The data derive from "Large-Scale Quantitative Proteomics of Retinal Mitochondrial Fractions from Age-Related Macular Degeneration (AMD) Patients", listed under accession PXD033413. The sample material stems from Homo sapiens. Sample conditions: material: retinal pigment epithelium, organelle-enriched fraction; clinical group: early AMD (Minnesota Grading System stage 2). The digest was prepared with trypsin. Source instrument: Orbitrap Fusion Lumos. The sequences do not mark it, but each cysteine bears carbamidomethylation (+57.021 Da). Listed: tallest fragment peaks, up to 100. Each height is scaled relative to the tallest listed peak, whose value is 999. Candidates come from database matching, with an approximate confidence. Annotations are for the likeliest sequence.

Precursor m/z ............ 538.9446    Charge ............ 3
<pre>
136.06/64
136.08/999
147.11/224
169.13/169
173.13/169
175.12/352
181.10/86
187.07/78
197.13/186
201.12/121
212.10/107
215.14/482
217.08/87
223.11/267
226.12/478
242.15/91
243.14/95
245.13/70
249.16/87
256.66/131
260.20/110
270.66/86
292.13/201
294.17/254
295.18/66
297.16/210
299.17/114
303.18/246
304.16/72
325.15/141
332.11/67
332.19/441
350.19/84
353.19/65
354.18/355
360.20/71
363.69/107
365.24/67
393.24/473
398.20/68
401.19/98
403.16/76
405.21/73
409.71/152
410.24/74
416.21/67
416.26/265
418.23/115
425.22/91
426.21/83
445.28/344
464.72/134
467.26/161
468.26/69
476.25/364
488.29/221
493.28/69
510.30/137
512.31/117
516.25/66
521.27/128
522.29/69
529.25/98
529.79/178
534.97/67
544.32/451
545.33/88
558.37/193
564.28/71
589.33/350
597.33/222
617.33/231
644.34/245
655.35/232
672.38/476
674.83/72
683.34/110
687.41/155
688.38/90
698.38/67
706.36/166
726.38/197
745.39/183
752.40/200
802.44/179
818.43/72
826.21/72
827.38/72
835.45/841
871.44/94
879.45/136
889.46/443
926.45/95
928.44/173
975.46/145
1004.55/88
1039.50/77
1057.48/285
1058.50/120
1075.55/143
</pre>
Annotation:
- y1+, 147.11
- b4++, 270.66
- b2+, 294.17
- b5++, 299.17
- y3+, 332.19
- b6++, 363.69
- a3+, 365.24
- b3+, 393.24
- b7-H2O++, 398.20
- y4+, 445.28
- b8++, 464.72
- b4-H2O+, 522.29
- b9++, 529.25
- y5+, 558.37
- b5+, 597.33
- y6+, 687.41
- a6+, 698.38
- b6+, 726.38
- y7+, 802.44
- y8+, 889.46
- b8+, 928.44
- b9+, 1057.48
- y10-NH3+, 1058.50
- y10+, 1075.55
Potential peptides: {"RHVFGESDELIGQK": "99%"}
Elemental formula: C70H111N21O23
Calculated monoisotopic mass: 1613.8162 Da
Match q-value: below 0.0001
Protein: Triosephosphate isomerase (TPI1, P60174)
Position in protein: 100-113
Observed mass: 1613.812 Da
Order not fixed by the main ion series: R1-H2, G12-Q13